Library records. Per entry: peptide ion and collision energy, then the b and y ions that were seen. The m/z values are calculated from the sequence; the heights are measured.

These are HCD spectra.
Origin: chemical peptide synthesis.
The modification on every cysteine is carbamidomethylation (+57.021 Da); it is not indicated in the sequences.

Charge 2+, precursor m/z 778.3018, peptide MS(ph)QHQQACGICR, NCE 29
175.119	15	y1
335.150	30	y2
448.234	4	y3
505.255	25	y4
565.253	90	y9++
629.282	10	y10++
665.286	43	y5
712.782	9	y11++
736.323	69	y6
864.381	97	y7
992.440	100	y8
1129.499	33	y9

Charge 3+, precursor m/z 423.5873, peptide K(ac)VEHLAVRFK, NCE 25
147.113	18	y1
268.645	19	b4++
270.181	15	b2
325.187	23	b5++
360.706	6	b6++
367.240	25	y6++
399.224	7	b3
435.769	36	y7++
500.290	100	y8++
536.283	64	b4
549.351	43	y4
549.825	79	y9++
620.388	75	y5
733.472	27	y6

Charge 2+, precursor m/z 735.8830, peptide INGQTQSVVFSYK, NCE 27
147.113	23	y1
228.134	96	b2
285.156	54	b3
310.176	34	y2
397.208	83	y3
413.214	22	b4
514.262	9	b5
529.779	6	y9++
544.277	96	y4
593.809	8	y10++
622.320	4	y11++
642.321	5	b6
643.345	72	y5
679.341	16	y12++
729.353	2	b7
742.413	27	y6
828.421	3	b8
829.445	79	y7
927.489	3	b9
957.504	52	y8
1058.552	100	y9
1074.558	2	b10
1186.610	12	y10
1243.632	69	y11
1324.653	1	b12
1357.675	10	y12

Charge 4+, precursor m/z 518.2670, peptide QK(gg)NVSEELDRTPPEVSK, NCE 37
147.113	53	y1
234.145	100	y2
333.213	33	y3
371.204	13	b2
457.259	15	y8++
462.256	6	y4
467.240	14	y12+++
485.247	23	b3
514.772	21	y9++
559.309	31	y5
567.288	22	y15+++
571.314	37	y10++
584.315	10	b4
635.836	41	y11++
656.361	33	y6
700.357	41	y12++
743.873	37	y13++
757.409	6	y7
1141.621	6	y10

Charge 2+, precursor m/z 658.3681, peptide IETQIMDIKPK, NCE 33
147.113	11	y1
243.134	100	b2
244.166	83	y2
344.182	14	b3
372.261	36	y3
472.240	18	b4
485.345	32	y4
486.781	4	y8++
537.305	23	y9++
585.324	10	b5
600.372	24	y5
601.826	7	y10++
716.365	1	b6
731.412	69	y6
831.392	7	b7
844.496	55	y7
944.476	1	b8
972.555	15	y8
1073.602	50	y9
1202.645	12	y10

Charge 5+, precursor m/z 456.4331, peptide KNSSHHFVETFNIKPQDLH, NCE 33
156.077	98	y1
243.145	4	b2
269.161	46	y2
305.153	14	y5++
313.159	2	b8+++
322.179	5	y8+++
330.177	6	b3
346.167	39	b6++
356.174	4	b9+++
369.201	29	y6++
371.201	2	y9+++
384.188	20	y3
389.856	4	b10+++
417.209	1	b4
419.701	64	b7++
425.743	12	y7++
469.236	57	b8++
482.764	49	y8++
512.246	7	y4
533.757	49	b9++
554.268	23	b5
556.298	13	y9++
584.281	25	b10++
606.822	2	y10++
609.299	100	y5
657.815	2	b11++
679.338	1	y17+++
691.327	11	b6
737.394	19	y6
838.395	6	b7
850.478	1	y7
937.464	1	b8